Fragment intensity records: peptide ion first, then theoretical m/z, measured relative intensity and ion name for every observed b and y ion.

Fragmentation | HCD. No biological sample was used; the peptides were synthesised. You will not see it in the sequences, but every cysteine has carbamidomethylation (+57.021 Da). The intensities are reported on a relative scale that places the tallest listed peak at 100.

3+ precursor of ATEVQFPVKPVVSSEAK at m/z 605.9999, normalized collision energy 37
147.1128   17 y1,
173.0921   28 b2,
218.1499   31 y2,
302.1347   12 b3,
347.1925   6 y3,
401.2031   4 b4,
408.7267   4 y8 2+,
434.2245   10 y4,
472.7742   10 y9 2+,
521.2566   23 y5,
529.2617   2 b5,
570.8348   21 y11 2+,
620.3250   21 y6,
644.3690   17 y12 2+,
708.3983   4 y13 2+,
719.3934   7 y7,
757.9325   6 y14 2+,
816.4462   100 y8,
822.4538   5 y15 2+,
944.5411   22 y9,
1043.6095   8 y10,
1140.6624   43 y11,
1287.7307   8 y12

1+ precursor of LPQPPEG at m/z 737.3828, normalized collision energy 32
211.1441   2 b2,
302.1347   20 y3,
339.2027   4 b3,
399.1874   100 y4,
436.2554   5 b4,
527.2460   1 y5,
624.2988   4 y6,
662.3508   1 b6

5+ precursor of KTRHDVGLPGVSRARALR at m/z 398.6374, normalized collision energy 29
175.1190   9 y1,
248.1647   1 y6 3+,
262.1586   4 b4 2+,
288.2030   2 y2,
319.6721   6 b5 2+,
359.2401   1 y3,
361.5562   100 y10 3+,
369.2063   3 b6 2+,
397.7170   4 b7 2+,
399.2509   22 y11 3+,
415.2594   4 y7 2+,
418.2581   41 y12 3+,
451.2809   29 y13 3+,
454.2591   6 b8 2+,
464.7936   2 y8 2+,
489.6232   10 y14 3+,
493.3043   10 y9 2+,
531.2961   2 b10 2+,
535.3095   5 y15 3+,
541.8307   80 y10 2+,
598.3727   3 y11 2+,
626.8835   13 y12 2+,
638.3369   1 b5

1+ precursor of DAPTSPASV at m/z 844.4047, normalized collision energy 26
205.1183   3 y2,
276.1554   1 y3,
284.1241   3 b3,
373.2082   100 y4,
385.1718   2 b4,
460.2402   21 y5,
472.2038   10 b5,
569.2566   2 b6,
658.3406   81 y7,
727.3257   10 b8,
729.3777   2 y8

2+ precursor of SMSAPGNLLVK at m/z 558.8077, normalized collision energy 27
147.1128   3 y1,
219.0798   33 b2,
246.1812   2 y2,
306.1118   16 b3,
359.2653   2 y3,
370.7369   34 y7 2+,
377.1489   4 b4,
406.2554   3 y8 2+,
515.2917   1 y10 2+,
643.4138   4 y6,
740.4665   100 y7,
811.5036   15 y8,
898.5356   70 y9

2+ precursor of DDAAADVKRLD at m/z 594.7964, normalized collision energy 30
134.0448   13 y1,
231.0612   54 b2,
247.1288   15 y2,
302.0983   100 b3,
373.1354   48 b4,
403.2299   15 y3,
408.7323   25 y7 2+,
444.2509   51 y8 2+,
471.7356   19 b9 2+,
479.7694   90 y9 2+,
528.2776   14 b10 2+,
531.3250   25 y4,
537.2829   43 y10 2+,
559.1995   12 b6,
630.3933   39 y5,
745.4203   54 y6,
816.4574   83 y7,
887.4945   40 y8,
942.4639   35 b9,
958.5316   16 y9

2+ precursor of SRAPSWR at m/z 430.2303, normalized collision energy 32
175.1190   100 y1,
244.1404   25 b2,
273.1452   18 y4 2+,
315.1775   17 b3,
361.1983   6 y2,
412.2303   6 b4,
448.2303   13 y3,
499.2623   50 b5,
545.2831   77 y4,
616.3202   98 y5,
685.3416   33 b6

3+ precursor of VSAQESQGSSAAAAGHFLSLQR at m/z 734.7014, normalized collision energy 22
175.1190   3 y1,
187.1077   14 b2,
258.1448   5 b3,
386.2034   21 b4,
450.7561   3 y7 2+,
479.2669   3 y8 2+,
503.2936   2 y4,
514.7855   2 y9 2+,
515.2460   21 b5,
550.3040   3 y10 2+,
585.8226   3 y11 2+,
602.2780   5 b6,
616.3777   1 y5,
621.3411   3 y12 2+,
664.8571   8 y13 2+,
708.3731   14 y14 2+,
730.3366   10 b7,
736.8839   77 y15 2+,
763.4461   2 y6,
787.3581   3 b8,
793.8633   1 b17 2+,
800.9131   34 y16 2+,
844.4291   100 y17 2+,
850.4053   1 b18 2+,
908.9504   82 y18 2+,
950.4634   1 b20 2+,
957.5265   5 y8,
972.9797   23 y19 2+,
1008.4983   22 y20 2+,
1028.5636   2 y9,
1052.0143   11 y21 2+

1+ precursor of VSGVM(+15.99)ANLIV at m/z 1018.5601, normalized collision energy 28
343.1976   7 b4,
490.2330   19 b5,
561.2701   25 b6,
675.3130   32 b7,
788.3971   100 b8,
901.4811   49 b9

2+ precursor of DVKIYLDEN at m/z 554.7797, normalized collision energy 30
133.0608   100 y1,
215.1026   10 b2,
262.1034   11 y2,
310.1761   2 b5 2+,
343.1976   11 b3,
377.1303   11 y3,
424.2316   2 b7 2+,
456.2816   28 b4,
490.2144   6 y4,
619.3450   25 b5,
653.2777   6 y5,
732.4291   21 b6,
847.4560   19 b7,
894.4567   16 y7,
976.4986   9 b8

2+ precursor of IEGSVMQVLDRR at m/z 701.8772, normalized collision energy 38
175.1190   84 y1,
243.1339   49 b2,
300.1554   30 b3,
331.2201   100 y2,
387.1874   16 b4,
393.7327   3 y6 2+,
446.2470   3 y3,
459.2529   13 y7 2+,
486.2558   5 b5,
508.7871   6 y8 2+,
552.3032   6 y9 2+,
559.3311   5 y4,
580.8138   68 y10 2+,
617.2963   3 b6,
645.3351   30 y11 2+,
658.3995   5 y5,
745.3549   3 b7,
786.4581   3 y6,
844.4233   3 b8,
917.4985   6 y7,
1016.5670   3 y8,
1072.5343   3 b10,
1160.6205   5 y10,
1228.6354   5 b11,
1289.6631   3 y11

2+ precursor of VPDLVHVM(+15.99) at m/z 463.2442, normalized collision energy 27
166.0532   11 y1,
197.1284   4 b2,
265.1216   4 y2,
312.1554   1 b3,
331.1870   3 b6 2+,
402.1806   5 y3,
413.7100   100 y7 2+,
425.2395   2 b4,
501.2490   3 y4,
614.3331   5 y5,
661.3668   10 b6,
729.3600   15 y6,
760.4352   3 b7,
826.4128   18 y7

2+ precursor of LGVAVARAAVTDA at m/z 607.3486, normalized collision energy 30
171.1128   36 b2,
205.0819   70 y2,
270.1812   55 b3,
306.1296   52 y3,
341.2183   41 b4,
405.1980   15 y4,
405.2532   11 b9 2+,
440.2867   11 b5,
562.8248   19 b12 2+,
667.4250   9 b7,
703.3734   17 y7,
738.4621   21 b8,
774.4105   74 y8,
809.4992   60 b9,
873.4789   70 y9,
908.5676   100 b10,
944.5160   91 y10,
1009.6153   33 b11,
1043.5844   8 y11,
1100.6058   27 y12,
1124.6422   8 b12